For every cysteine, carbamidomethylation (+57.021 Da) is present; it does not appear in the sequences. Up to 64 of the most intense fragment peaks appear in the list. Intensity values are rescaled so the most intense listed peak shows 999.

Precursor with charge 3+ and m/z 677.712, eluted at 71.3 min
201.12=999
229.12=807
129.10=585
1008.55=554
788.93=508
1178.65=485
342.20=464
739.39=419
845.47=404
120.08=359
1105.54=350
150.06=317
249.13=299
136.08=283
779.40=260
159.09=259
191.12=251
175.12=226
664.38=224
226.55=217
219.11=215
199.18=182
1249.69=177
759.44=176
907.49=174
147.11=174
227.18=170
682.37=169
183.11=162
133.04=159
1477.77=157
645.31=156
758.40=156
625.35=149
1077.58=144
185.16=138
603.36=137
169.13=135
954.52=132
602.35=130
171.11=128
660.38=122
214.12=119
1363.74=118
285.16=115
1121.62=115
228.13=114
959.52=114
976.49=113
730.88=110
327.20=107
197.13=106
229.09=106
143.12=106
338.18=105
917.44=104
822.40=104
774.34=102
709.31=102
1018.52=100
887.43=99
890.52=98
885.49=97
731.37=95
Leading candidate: IDILVNNAGITKDNLVYR [99%]
Mods: none; Backbone bonds with an ion: 15 of 17; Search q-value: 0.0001; Protein's organism: Fervidobacterium pennivorans; Stretches of unproven order: N14-V16
Assignments: {"175.12": "y1", "338.18": "y2", "664.38": "y5", "779.40": "y6", "907.49": "y7", "1008.55": "y8", "1121.62": "y9", "1178.65": "y10", "1249.69": "y11", "625.35": "y11^2", "1363.74": "y12", "682.37": "y12^2", "1477.77": "y13", "739.39": "y13^2", "788.93": "y14^2", "845.47": "y15^2", "959.52": "y17^2", "229.12": "b2", "342.20": "b3", "730.88": "y13-17^2", "201.12": "a2", "143.12": "int GI-28", "171.11": "int GI", "199.18": "int IL-28", "214.12": "int VN", "227.18": "int IL", "228.13": "int NL", "229.09": "int NN", "327.20": "int LVN", "136.08": "Imm-Y"}

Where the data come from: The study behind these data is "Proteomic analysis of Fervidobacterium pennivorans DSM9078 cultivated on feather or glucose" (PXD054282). In terms of species, the sample is from Fervidobacterium pennivorans DSM 9078. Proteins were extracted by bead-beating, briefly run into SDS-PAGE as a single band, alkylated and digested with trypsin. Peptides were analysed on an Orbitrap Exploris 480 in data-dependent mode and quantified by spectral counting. Experimental condition: strain: DSM 9078; genome: CP003260. For digestion, trypsin was used. Source instrument: Orbitrap Exploris 480.